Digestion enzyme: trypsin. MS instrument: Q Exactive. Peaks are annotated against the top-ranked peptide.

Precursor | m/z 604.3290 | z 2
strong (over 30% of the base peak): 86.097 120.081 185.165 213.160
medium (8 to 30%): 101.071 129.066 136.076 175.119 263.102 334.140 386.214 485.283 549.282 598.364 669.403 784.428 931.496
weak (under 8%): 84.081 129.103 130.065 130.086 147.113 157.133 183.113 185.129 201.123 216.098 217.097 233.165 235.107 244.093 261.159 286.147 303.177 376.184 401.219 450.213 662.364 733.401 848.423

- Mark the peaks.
  175.119: y1 +R; 303.177: y2 +Q; 450.213: y3 +M[Oxidation]; 549.282: y4 +V; 662.364: y5 +I; 733.401: y6 +A; 848.423: y7 +D; 213.160: b2 +VL; 386.214: y3-CH4SO; 485.283: y4-CH4SO; 598.364: y5-CH4SO; 669.403: y6-CH4SO; 784.428: y7-CH4SO; 931.496: y8-CH4SO; 185.165: a2; 157.133: int AI-CO; 185.129: int AI; 233.165: int LF-CO; 235.107: int FD-CO; 261.159: int LF; 263.102: int FD; 334.140: int FDA; 376.184: int LFD; 86.097: L/I immonium; 101.071: Q immonium; 120.081: F immonium

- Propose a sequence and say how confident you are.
  VLFDAIVM[Oxidation]QR
Confidence: 99%

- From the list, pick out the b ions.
  b2.

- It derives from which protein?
  Large ribosomal subunit protein uL4 (rplD, A0A0B6AFX0), residues 32 to 41.

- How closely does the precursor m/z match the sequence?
  The calculated m/z is 604.3288, so the error is +0.3 ppm.

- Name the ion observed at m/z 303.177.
  m/z: 303.177 | Ion: y2 | Description: the last 2 residues (QR), charge 1+